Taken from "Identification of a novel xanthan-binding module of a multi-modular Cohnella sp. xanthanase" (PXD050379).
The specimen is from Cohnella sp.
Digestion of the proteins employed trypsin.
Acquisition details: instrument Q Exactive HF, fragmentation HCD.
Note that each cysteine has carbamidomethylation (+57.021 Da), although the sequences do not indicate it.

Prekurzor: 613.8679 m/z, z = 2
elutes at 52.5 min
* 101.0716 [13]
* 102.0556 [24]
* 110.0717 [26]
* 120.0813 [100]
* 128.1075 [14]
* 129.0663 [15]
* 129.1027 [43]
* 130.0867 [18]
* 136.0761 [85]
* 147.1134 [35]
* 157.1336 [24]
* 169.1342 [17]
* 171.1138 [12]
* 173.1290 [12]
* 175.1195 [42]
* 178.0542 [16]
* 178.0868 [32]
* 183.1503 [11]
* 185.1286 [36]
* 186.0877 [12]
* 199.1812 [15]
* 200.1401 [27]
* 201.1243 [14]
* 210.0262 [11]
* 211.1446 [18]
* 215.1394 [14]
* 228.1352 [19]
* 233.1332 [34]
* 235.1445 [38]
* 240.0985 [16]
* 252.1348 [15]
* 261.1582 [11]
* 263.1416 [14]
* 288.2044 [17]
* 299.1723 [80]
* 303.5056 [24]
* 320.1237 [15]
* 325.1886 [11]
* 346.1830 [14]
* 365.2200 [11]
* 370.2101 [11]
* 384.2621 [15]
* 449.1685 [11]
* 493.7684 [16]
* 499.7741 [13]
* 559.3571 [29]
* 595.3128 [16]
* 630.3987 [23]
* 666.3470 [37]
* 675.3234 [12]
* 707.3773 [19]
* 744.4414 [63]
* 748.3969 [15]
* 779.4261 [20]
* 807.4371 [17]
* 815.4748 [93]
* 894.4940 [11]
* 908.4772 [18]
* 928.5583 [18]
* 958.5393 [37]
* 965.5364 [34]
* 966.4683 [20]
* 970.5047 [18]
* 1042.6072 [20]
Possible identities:
1. IANLANASALLR (99%)
Molecular formula: C53H95N17O16; Precursor error: +5.7 ppm; Order not shown by the fragments: I1-A2, S8-L10
Matched peaks: a2 (157.1336), y1 (175.1195), b2 (185.1286), y2 (288.2044), b3 (299.1723), internal ANLA (370.2101), y3-17 (384.2621), y5 (559.3571), y6 (630.3987), y7 (744.4414), y8 (815.4748), y9 (928.5583), y10 (1042.6072)